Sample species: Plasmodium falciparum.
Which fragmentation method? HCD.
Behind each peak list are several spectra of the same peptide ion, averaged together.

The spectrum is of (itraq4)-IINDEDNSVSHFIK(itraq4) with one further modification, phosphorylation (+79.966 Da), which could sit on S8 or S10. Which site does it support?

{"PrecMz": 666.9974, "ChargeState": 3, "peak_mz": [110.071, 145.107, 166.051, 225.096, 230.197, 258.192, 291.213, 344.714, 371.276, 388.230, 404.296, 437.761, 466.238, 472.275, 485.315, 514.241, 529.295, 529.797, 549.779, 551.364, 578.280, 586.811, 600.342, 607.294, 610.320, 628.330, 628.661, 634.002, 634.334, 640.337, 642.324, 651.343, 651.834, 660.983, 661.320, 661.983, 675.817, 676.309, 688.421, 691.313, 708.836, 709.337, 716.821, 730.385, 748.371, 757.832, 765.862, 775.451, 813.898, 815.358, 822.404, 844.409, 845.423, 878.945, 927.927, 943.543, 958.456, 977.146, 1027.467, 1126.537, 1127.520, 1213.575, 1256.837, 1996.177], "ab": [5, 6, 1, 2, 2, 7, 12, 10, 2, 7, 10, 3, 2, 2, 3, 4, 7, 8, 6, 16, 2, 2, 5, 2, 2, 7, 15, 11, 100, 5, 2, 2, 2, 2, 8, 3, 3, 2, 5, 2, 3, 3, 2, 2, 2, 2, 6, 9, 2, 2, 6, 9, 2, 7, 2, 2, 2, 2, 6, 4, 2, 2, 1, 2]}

What is seen for y5^2+ at 388.230, y6^2+ at 437.761 and y5 at 775.451 fits S8 and does not fit S10. Modified at S8: (itraq4)-IINDEDNS(ph)VSHFIK(itraq4).

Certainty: very strong
Marked peaks:
634.334	precursor-H3PO4^3+
551.364	y3
291.213	y1
404.296	y2
344.714	y4^2+
844.409	b6
775.451	y5
661.320	precursor-NH3^3+
529.797	y8-H3PO4^2+ iso1
258.192	b1
529.295	y8-H3PO4^2+
388.230	y5^2+
145.107	tag ion
822.404	y13-H3PO4^2+
765.862	y12-H3PO4^2+
1027.467	b8-H3PO4
688.421	y4
600.342	b4
110.071	immonium H
1126.537	b9-H3PO4
437.761	y6^2+
709.337	y11-H3PO4^2+ iso1
485.315	b3
675.817	b11-H3PO4^2+
708.836	y11-H3PO4^2+
691.313	y10-H2O^2+
845.423	b6 iso1
660.983	precursor-H2O^3+
225.096	int(SH)
230.197	a1
472.275	y7-H3PO4^2+
676.309	b11-H3PO4^2+ iso1
943.543	y7-H3PO4
586.811	y9-H3PO4^2+
371.276	b2
1213.575	b10-H3PO4
578.280	y8^2+
958.456	b7
757.832	y11^2+